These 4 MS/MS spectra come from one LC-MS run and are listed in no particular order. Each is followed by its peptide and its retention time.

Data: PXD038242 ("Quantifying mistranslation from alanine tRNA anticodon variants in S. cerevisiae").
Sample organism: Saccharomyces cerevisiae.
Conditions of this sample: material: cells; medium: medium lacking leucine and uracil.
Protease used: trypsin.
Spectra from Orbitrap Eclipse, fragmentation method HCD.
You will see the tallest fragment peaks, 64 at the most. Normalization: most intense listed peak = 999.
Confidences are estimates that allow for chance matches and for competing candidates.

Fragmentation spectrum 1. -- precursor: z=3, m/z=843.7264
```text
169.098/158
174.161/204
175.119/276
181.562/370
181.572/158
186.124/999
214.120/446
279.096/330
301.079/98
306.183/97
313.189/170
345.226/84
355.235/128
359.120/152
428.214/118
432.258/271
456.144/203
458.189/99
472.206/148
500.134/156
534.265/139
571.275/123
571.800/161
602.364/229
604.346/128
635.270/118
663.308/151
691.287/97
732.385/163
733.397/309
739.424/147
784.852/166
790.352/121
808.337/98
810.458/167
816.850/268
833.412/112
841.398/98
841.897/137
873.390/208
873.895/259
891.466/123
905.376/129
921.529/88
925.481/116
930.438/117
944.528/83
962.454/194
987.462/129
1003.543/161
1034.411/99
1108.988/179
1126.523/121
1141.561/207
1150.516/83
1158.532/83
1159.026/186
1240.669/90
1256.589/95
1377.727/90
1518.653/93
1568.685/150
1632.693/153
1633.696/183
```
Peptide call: NVVDENLINDM(ox)DSEDAHK(ac)SK(ac)R
Confidence: 0.90
What each peak is: {"186.124": "a_2", "214.120": "b_2", "175.119": "y_1", "432.258": "y_3", "816.850": "y_13^2", "873.895": "y_14^2+i", "602.364": "y_4", "873.390": "y_14^2", "1141.561": "y_9", "1159.026": "y_19^2+i", "1633.696": "y_13+i", "1108.988": "y_18^2", "313.189": "b_3", "810.458": "y_6", "784.852": "y_13-64^2", "1632.693": "y_13", "359.120": "internal-DEN", "472.206": "internal-DENL", "739.424": "y_5", "841.897": "y_14-64^2+i", "1126.523": "y_19-64^2", "428.214": "b_4", "925.481": "y_7", "458.189": "internal-VDEN", "808.337": "y_13-17^2", "841.398": "y_14-64^2", "1256.589": "y_10", "1518.653": "y_12", "345.226": "y_2", "1158.532": "y_19^2"}
Retention time: 40.9 min

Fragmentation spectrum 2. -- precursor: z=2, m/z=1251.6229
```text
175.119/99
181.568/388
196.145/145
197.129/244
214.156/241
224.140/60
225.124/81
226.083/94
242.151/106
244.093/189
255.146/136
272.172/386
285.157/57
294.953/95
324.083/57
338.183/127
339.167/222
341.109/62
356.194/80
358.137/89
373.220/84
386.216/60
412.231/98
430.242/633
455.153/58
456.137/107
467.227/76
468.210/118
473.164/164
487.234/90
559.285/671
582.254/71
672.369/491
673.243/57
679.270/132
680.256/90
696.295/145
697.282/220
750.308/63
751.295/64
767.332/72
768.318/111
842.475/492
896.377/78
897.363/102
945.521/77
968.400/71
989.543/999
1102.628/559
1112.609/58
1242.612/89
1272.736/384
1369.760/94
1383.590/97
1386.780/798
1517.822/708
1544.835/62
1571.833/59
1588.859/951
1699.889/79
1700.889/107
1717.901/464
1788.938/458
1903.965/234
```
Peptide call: QINENDAEAMNK(ac)IFK(ac)IEGTPR
Confidence: 0.90
What each peak is: {"989.543": "y_8", "1588.859": "y_13", "1386.780": "y_11", "1517.822": "y_12", "559.285": "y_5", "430.242": "y_4", "1102.628": "y_9", "842.475": "y_7", "672.369": "y_6", "1717.901": "y_14", "1788.938": "y_15", "272.172": "y_2", "1272.736": "y_10", "214.156": "a_2", "1903.965": "y_16", "339.167": "b_3-17", "697.282": "b_6-17", "244.093": "internal-NE", "473.164": "internal-NEND", "696.295": "b_6-18", "255.146": "y_2-17", "338.183": "b_3-18", "468.210": "b_4-17", "768.318": "b_7-17", "1700.889": "y_14-18+i", "242.151": "b_2", "897.363": "b_8-17", "175.119": "y_1", "412.231": "y_4-18", "1383.590": "b_12-17", "226.083": "internal-NE-18", "1369.760": "y_11-17", "487.234": "internal-AMNK(ac)", "358.137": "internal-NEN", "1242.612": "p-18^2", "373.220": "y_3", "225.124": "b_2-17", "356.194": "b_3", "1699.889": "y_14-18", "896.377": "b_8-18", "467.227": "b_4-18", "767.332": "b_7-18", "968.400": "b_9-17", "582.254": "b_5-17", "224.140": "b_2-18", "1571.833": "y_13-17", "285.157": "internal-NK(ac)"}
Retention time: 76.2 min

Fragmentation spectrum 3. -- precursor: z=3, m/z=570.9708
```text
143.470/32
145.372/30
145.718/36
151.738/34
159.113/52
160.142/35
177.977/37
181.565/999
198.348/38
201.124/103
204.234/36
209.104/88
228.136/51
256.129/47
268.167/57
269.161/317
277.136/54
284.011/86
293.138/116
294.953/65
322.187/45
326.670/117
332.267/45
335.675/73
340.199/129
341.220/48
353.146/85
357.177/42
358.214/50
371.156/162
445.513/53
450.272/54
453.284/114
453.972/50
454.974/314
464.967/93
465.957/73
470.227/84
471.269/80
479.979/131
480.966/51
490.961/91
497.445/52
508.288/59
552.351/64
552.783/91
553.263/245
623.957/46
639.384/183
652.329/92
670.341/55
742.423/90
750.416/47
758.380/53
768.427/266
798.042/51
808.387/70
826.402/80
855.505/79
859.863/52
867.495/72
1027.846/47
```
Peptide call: PGTDVTVSSVESVLAHL
Confidence: 0.99
What each peak is: {"269.161": "y_2", "768.427": "y_7", "553.263": "b_6-18", "639.384": "y_6", "371.156": "b_4", "340.199": "y_3", "453.284": "y_4", "652.329": "b_7-18", "353.146": "b_4-18", "470.227": "b_5", "826.402": "b_9-18", "867.495": "y_8", "552.351": "y_5", "670.341": "b_7", "228.136": "a_3", "750.416": "y_7-18", "256.129": "b_3", "322.187": "y_3-18"}
Retention time: 96.8 min

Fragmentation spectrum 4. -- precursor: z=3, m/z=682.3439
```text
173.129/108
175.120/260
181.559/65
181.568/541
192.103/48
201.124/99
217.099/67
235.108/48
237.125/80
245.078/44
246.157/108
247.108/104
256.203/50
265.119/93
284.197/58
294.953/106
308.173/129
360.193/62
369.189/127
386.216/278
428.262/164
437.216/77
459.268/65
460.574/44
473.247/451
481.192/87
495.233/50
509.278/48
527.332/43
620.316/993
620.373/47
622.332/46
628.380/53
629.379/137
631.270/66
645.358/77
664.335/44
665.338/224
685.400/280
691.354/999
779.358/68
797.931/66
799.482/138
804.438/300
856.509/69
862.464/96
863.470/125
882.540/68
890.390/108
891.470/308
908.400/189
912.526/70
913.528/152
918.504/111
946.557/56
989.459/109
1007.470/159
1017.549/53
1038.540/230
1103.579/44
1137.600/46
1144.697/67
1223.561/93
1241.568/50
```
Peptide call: YTLSAQDEVFSLAFSPNR
Confidence: 0.90
What each peak is: {"691.354": "y_6", "620.316": "y_5", "473.247": "y_4", "891.470": "y_8", "804.438": "y_7", "386.216": "y_3", "175.120": "y_1", "1038.540": "y_9", "908.400": "b_8", "1007.470": "b_9", "369.189": "y_3-17", "989.459": "b_9-18", "890.390": "b_8-18", "173.129": "internal-LS-28", "247.108": "b_2-18", "201.124": "internal-LS", "265.119": "b_2", "1223.561": "b_11-18", "237.125": "y_4^2", "779.358": "b_7", "217.099": "internal-FS-18", "360.193": "b_3-18", "1241.568": "b_11", "235.108": "internal-FS", "1137.600": "y_10", "664.335": "b_6", "245.078": "internal-DE"}
Retention time: 80.3 min